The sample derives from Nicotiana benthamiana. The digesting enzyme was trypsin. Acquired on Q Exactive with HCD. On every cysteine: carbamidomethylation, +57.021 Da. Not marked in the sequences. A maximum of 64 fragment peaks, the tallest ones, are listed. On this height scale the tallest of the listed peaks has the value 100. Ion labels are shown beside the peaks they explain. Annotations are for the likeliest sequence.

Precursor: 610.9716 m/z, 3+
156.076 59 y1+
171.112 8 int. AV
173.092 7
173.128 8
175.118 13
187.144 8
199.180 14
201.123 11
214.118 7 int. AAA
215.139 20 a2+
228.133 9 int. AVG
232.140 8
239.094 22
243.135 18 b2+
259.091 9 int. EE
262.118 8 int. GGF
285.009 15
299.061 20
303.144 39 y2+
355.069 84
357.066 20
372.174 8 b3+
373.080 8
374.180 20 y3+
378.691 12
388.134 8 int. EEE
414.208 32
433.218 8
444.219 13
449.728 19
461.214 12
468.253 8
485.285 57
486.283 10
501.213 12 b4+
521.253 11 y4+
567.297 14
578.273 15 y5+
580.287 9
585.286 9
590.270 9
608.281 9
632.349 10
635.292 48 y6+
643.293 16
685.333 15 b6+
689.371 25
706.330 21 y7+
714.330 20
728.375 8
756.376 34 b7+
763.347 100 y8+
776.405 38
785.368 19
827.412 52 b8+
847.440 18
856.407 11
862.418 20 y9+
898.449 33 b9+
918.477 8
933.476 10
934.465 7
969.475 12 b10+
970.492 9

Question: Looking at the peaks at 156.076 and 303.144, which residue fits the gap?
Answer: The match is phenylalanine (F): gap 147.068, residue mass 147.068.

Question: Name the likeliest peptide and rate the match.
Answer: IEEEIAAAAAVGAGGFAFH
How sure: 0.99
Alternative assignments: none found

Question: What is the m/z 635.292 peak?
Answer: That peak, m/z 635.292, is y6+: the last 6 residues (GGFAFH), charge 1+.

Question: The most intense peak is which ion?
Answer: The peak at m/z 763.347 belongs to y8+, i.e. the last 8 residues (GAGGFAFH), charge 1+.